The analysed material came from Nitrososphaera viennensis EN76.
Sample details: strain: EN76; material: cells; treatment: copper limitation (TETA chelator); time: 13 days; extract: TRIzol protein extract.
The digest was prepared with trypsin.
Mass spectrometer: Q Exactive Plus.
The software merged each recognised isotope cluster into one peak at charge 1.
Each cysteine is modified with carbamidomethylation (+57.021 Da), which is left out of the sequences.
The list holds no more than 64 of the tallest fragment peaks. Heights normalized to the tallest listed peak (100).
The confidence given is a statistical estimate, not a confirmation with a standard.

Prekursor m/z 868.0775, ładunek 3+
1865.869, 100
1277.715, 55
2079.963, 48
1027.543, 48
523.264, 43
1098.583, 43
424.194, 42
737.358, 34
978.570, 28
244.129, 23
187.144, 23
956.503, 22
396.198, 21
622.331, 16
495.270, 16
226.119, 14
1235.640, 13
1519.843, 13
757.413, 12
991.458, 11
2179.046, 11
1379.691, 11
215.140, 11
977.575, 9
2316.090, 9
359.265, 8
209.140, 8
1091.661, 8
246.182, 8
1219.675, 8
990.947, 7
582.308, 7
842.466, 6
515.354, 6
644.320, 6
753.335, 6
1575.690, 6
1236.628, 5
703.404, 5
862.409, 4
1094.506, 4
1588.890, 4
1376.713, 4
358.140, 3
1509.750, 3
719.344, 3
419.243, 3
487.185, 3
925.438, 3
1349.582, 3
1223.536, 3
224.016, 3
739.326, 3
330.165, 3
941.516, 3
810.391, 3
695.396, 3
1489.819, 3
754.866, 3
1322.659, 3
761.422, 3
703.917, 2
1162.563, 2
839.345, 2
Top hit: TGQHVVDPMEEGSHAANFLYMLR
Probability correct: 0.99
Modified residues: none; Elemental formula: C113H172N32O35S2; Theoretical neutral mass: 2601.2104 Da; Precursor error: +0.1 ppm; Bonds covered: 16 of 22; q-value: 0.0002; Protein: Citrate synthase (gltA, A0A060HJQ2); Location: 141-163; Residues the ladder does not order: T1-Q3, P8-E10, M21-R23
Ions assigned:
1865.869, 100 <y16>
1277.715, 55 <unassigned>
2079.963, 48 <y18>
1027.543, 48 <y8>
523.264, 43 <b5>
1098.583, 43 <y9>
424.194, 42 <b4>
737.358, 34 <b7>
978.570, 28 <unassigned>
244.129, 23 <unassigned>
187.144, 23 <unassigned>
956.503, 22 <y7>
396.198, 21 <a4>
622.331, 16 <b6>
495.270, 16 <a5>
226.119, 14 <unassigned>
1235.640, 13 <y10>
1519.843, 13 <unassigned>
757.413, 12 <unassigned>
991.458, 11 <y17++ 13C>
2179.046, 11 <y19>
1379.691, 11 <y12>
215.140, 11 <unassigned>
977.575, 9 <unassigned>
2316.090, 9 <y20>
359.265, 8 <unassigned>
209.140, 8 <unassigned>
1091.661, 8 <unassigned>
246.182, 8 <unassigned>
1219.675, 8 <unassigned>
990.947, 7 <y17++>
582.308, 7 <y4>
842.466, 6 <y6>
515.354, 6 <unassigned>
644.320, 6 <unassigned>
753.335, 6 <unassigned>
1575.690, 6 <b15>
1236.628, 5 <unassigned>
703.404, 5 <unassigned>
862.409, 4 <parent-NH3+++>
1094.506, 4 <b10>
1588.890, 4 <unassigned>
1376.713, 4 <unassigned>
358.140, 3 <unassigned>
1509.750, 3 <unassigned>
719.344, 3 <b7-H2O>
419.243, 3 <y3>
487.185, 3 <internal PMEE>
925.438, 3 <unassigned>
1349.582, 3 <b13-H2O>
1223.536, 3 <b11>
224.016, 3 <unassigned>
739.326, 3 <unassigned>
330.165, 3 <unassigned>
941.516, 3 <unassigned>
810.391, 3 <y14-H2O++>
695.396, 3 <y5>
1489.819, 3 <unassigned>
754.866, 3 <y13++>
1322.659, 3 <y11>
761.422, 3 <unassigned>
703.917, 2 <unassigned>
1162.563, 2 <unassigned>
839.345, 2 <unassigned>